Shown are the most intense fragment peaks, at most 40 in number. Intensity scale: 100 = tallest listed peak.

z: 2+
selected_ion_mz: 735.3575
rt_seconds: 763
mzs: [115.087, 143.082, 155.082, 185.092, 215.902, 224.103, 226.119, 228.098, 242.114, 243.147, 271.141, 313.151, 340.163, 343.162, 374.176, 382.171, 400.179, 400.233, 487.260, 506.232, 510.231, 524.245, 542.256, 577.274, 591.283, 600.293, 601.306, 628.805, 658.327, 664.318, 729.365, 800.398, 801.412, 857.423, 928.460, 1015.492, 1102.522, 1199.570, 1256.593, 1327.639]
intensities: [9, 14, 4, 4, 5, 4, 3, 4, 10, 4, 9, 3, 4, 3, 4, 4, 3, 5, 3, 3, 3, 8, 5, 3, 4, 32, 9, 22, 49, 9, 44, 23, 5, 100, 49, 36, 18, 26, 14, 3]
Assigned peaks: y4 at 400.233 | y5 +S at 487.260 | y7 +GG at 601.306 | y8 +G at 658.327 | y9 +A at 729.365 | y10 +A at 800.398 | y11 +G at 857.423 | y12 +A at 928.460 | y13 +S at 1015.492 | y14 +S at 1102.522 | y15 +P at 1199.570 | y15^2 at 600.293 | y16 +G at 1256.593 | y16^2 at 628.805 | y17 +A at 1327.639 | y17^2 at 664.318 | b2 +AA at 143.082 | b4 +AG at 271.141 | b7 +PSS at 542.256 | y15-18^2 at 591.283 | b7-18 at 524.245 | a2 at 115.087 | a4 at 243.147 | int GP at 155.082 | int PS at 185.092 | int GPS-18 at 224.103 | int AGP at 226.119 | int GPS at 242.114 | int AGPS at 313.151 | int PSSA at 343.162
Suggested sequence: AAAGPSSAGAAGGGSGPAR, probability 0.99
Mods: none
Elemental formula: C58H96N22O23
Monoisotopic mass: 1468.7019 Da
Precursor mass error: -1.0 ppm
Bonds covered: 13 of 18
Source protein: Thioredoxin-like fold domain-containing protein (FRAAL1524, Q0RQJ4)
Organism: Frankia alni
Observed mass: 1468.700 Da
Order not fixed by the main ion series: G16-R19

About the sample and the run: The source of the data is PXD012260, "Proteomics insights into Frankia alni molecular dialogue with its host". The sample material stems from Frankia alni ACN14a. Sample details: strain: ACN14a. Digestion was done with trypsin. The experiment used Q Exactive as its mass spectrometer.